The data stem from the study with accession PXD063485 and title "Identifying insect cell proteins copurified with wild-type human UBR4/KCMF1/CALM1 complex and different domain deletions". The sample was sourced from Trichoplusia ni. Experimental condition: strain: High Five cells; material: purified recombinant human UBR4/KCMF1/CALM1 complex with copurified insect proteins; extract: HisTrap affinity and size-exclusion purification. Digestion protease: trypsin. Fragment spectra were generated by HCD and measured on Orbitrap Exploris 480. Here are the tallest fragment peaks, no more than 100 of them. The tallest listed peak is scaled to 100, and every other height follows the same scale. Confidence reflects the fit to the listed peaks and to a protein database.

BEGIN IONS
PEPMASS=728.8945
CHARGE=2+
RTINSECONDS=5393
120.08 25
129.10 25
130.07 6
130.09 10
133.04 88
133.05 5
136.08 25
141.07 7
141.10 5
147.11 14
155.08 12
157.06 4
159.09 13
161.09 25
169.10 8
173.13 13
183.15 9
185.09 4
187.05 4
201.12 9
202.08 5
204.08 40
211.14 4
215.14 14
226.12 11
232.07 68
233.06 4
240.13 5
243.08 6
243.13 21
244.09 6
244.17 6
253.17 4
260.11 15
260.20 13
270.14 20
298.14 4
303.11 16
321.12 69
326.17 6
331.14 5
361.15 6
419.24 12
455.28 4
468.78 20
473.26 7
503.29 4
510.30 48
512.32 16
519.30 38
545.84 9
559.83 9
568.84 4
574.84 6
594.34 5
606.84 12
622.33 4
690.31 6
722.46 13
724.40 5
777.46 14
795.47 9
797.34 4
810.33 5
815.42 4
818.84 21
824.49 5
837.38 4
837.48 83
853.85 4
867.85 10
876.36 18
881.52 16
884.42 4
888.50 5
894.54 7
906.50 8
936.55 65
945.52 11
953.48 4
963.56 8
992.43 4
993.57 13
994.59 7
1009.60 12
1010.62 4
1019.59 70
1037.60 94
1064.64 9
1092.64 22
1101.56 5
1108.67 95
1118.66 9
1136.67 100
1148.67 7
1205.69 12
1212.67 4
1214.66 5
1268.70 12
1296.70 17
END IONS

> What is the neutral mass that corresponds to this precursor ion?
1455.774 Da [(m/z − 1.00728) × 2].

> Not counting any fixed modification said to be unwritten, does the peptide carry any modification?
Yes. Reportable: carbamidomethylation on C11.

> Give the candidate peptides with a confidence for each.
LELRPLDVTVC[+57.0215]AA, confident, 99%

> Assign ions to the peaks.
b10: 1136.67
a10: 1108.67
b9: 1037.60
imm(C(cam)): 133.04
b7: 837.48
b9-H2O: 1019.59
y3: 321.12
int(C[+57.0215]A): 232.07
b8: 936.55
b9-H2O(2+): 510.30
int(C[+57.0215]A-CO): 204.08
b9(2+): 519.30
y2: 161.09
b2: 243.13
b8(2+): 468.78
b11: 1296.70
b4: 512.32
y3-H2O: 303.11
int(VC[+57.0215]): 260.11
a2: 215.14
b6: 722.46
int(VT-CO): 173.13
a9: 1009.60
b7(2+): 419.24
a11: 1268.70
int(VT): 201.12
b10-H2O: 1118.66
int(PL-CO): 183.15
b10-H2O(2+): 559.83
int(PLD): 326.17
int(TVC[+57.0215]): 361.15
y11: 1214.66
int(VC[+57.0215]A): 331.14
b10(2+): 568.84
int(PL): 211.14

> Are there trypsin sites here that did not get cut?
Zero.

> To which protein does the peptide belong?
Uncharacterized protein LOC113508750 (LOC113508750, A0A7E5X346), residues 197 to 209.